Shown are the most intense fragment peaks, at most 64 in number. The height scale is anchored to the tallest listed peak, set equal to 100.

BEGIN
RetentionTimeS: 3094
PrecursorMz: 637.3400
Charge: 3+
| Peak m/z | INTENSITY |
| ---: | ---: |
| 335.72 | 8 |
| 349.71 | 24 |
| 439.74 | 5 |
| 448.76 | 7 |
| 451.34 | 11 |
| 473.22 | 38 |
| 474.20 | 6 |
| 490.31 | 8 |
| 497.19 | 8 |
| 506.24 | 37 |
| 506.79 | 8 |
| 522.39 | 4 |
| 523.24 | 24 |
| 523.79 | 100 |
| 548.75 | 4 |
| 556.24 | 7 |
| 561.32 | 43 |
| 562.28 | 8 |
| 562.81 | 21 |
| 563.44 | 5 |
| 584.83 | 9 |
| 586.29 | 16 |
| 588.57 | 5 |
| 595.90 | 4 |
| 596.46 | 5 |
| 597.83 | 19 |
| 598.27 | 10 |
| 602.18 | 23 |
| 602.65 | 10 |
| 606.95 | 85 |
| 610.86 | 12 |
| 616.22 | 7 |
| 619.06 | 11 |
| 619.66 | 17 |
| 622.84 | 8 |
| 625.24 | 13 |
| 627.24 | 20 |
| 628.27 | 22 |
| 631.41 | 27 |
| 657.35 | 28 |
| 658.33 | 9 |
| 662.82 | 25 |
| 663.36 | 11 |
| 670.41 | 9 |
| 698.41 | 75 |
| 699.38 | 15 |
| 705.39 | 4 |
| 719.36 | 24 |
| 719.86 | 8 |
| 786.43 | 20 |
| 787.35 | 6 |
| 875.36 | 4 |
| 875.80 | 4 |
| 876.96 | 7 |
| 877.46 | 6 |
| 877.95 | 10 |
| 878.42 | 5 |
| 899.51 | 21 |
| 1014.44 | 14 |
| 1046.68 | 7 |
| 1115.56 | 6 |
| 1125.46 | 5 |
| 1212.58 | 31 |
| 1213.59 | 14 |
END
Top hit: (tmtpro)-NAAHPTDLEALPNSR, 0.99
Modifications: a TMTpro tag on the N-terminus
Calculated monoisotopic mass: 1908.9978 Da
Precursor error: +0.2 ppm
Bonds covered: 10 of 14
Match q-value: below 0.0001
Neutral mass: 1908.998 Da
Order not shown by the fragments: N1-A2, P12-R15
Peak annotations: [(349.71, "b4++"), (448.76, "b6++"), (473.22, "y4"), (474.20, "y4 13C"), (490.31, "b2"), (497.19, "b7-H2O++"), (506.24, "b7++"), (561.32, "b3"), (562.28, "b3 13C"), (562.81, "b8++"), (586.29, "y5"), (597.83, "y11-H2O++"), (606.95, "y11++"), (627.24, "b9++"), (631.41, "precursor-H2O+++"), (657.35, "y6"), (658.33, "y6 13C"), (662.82, "b10++"), (670.41, "a4"), (698.41, "b4"), (699.38, "b4 13C"), (719.36, "b11++"), (786.43, "y7"), (787.35, "y7 13C"), (899.51, "y8"), (1014.44, "y9"), (1115.56, "y10"), (1212.58, "y11"), (1213.59, "y11 13C")]

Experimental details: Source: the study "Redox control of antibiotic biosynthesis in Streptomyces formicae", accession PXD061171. In terms of species, the sample is from Streptomyces formicae. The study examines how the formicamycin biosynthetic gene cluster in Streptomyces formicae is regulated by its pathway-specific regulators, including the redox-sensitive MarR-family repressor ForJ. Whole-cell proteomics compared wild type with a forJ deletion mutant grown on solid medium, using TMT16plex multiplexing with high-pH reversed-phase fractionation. Sample details: material: whole-cell biomass; medium: SFM agar; time: 5 days growth. Digestion of the proteins employed trypsin. Recorded with CID fragmentation (instrument: Orbitrap Eclipse). Fragments were measured at unit resolution, so match them within 0.5 m/z.